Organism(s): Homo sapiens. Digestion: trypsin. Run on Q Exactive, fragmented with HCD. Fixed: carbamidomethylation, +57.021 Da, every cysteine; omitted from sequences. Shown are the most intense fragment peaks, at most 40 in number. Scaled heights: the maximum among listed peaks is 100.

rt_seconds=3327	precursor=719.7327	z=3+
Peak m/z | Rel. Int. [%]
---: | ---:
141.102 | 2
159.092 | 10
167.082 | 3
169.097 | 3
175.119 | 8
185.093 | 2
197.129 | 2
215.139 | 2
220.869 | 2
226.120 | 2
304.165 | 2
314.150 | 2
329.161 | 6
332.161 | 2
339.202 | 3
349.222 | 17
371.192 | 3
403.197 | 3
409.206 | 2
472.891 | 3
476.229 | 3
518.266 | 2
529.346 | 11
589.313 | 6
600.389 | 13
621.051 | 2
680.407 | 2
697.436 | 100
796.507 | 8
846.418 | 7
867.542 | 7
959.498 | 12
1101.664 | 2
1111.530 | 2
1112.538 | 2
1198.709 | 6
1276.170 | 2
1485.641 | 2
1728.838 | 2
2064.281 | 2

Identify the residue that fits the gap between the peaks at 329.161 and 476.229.
The step is 147.068; phenylalanine (F) has residue mass 147.068 and matches it.

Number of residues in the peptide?
Length: 20 residues.

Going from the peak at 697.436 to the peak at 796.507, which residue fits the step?
A residue mass of 99.068, that of valine (V), matches the observed gap of 99.071.

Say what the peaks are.
697.44 y7 | 349.22 y7^2 | 600.39 y6 | 959.50 b8 | 529.35 y5 | 159.09 Imm-W | 175.12 y1 | 796.51 y8 | 846.42 b7 | 867.54 y9 | 1198.71 y12 | 589.31 b5 | 329.16 b3 | 476.23 b4 | 339.20 internal-AVPA | 403.20 internal-PSFA | 371.19 internal-LQE | 169.10 internal-PA | 167.08 internal-PS-18 | 141.10 internal-PA-28 | 185.09 internal-PS | 226.12 internal-PAG | 314.15 internal-PSF-18 | 680.41 y7-17 | 332.16 internal-PSF | 197.13 internal-VP

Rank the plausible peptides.
AAWFLQELPSFAVPAGILAR (99%)

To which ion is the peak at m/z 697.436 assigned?
m/z 697.436 is assigned as y7, that is, the last 7 residues (PAGILAR), charge 1+.

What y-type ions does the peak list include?
y1, y5, y6, y7, y8, y9 and y12.